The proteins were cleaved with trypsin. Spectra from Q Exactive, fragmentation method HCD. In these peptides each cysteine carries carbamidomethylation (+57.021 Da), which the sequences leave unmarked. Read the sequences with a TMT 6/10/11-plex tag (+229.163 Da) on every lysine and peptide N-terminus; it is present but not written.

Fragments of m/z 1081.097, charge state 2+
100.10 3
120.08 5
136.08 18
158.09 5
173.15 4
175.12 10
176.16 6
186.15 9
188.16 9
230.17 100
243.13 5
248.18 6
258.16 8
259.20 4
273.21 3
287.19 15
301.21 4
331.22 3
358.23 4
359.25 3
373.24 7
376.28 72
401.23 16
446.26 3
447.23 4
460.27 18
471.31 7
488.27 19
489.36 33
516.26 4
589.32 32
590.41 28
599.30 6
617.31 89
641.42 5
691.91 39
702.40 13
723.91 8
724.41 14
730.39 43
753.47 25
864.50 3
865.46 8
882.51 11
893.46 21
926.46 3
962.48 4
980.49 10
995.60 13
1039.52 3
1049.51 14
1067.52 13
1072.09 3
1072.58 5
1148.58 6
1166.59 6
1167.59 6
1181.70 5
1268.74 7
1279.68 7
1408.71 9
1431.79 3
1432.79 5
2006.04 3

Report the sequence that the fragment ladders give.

The precursor has m/z 1081.097 and charge 2+, which gives a neutral mass of 2160.179 Da.

y fragments, read from the C-terminus, starting with one water and one proton (19.018):
y1 376.28: +357.26 = K(+229.16)
y2 489.36: +113.08 = L/I
y3 590.41: +101.05 = T
y4 753.47: +163.06 = Y
y5 882.51: +129.04 = E
y6 995.60: +113.09 = L/I
y8 1181.70: +186.10 = possibly S + V (order not shown)
y9 1268.74: +87.04 = S
y10 1431.79: +163.05 = Y
Last y ion to whole peptide (MH+): 729.40 = unidentified residues

Reading from the N-terminal end, the b series starts at a proton (1.007):
b1 287.19: +286.18 = G with the terminal +229.16
b2 401.23: +114.04 = N
b3 488.27: +87.04 = S
b4 617.31: +129.04 = E
b5 730.39: +113.08 = L/I
b6 893.46: +163.07 = Y
b7 980.49: +87.03 = S
b8 1067.52: +87.03 = S
b9 1166.59: +99.07 = V
b10 1279.68: +113.09 = L/I
b11 1408.71: +129.03 = E

The matching peptide is GNSEIYSSVLEYTLK; 2160.172 Da is its calculated mass. The masses do not tell L from I, so that choice is not read from the ladders.

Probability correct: 0.99
Peaks accounted for: y1 (376.28), y2 (489.36), y3 (590.41), y4 (753.47), y5 (882.51), y6 (995.60), y8 (1181.70), y9 (1268.74), y10 (1431.79), b1 (287.19), b2 (401.23), b3 (488.27), b4 (617.31), b5 (730.39), b6 (893.46), b7 (980.49), b8 (1067.52), b9 (1166.59), b10 (1279.68), b11 (1408.71), y1-NH3 (359.25), y5-H2O (864.50), b4-H2O (599.30), b7-H2O (962.48), b8-H2O (1049.51), b9-H2O (1148.58), a1 (259.20), a2 (373.24), a3 (460.27), a4 (589.32), a5 (702.40), a6 (865.46), a8 (1039.52), precursor-H2O++ (1072.09), precursor-NH3++ (1072.58), internal EI (243.13), immonium Y (136.08), tag ion (230.17), b9 iso1 (1167.59), y10 iso1 (1432.79)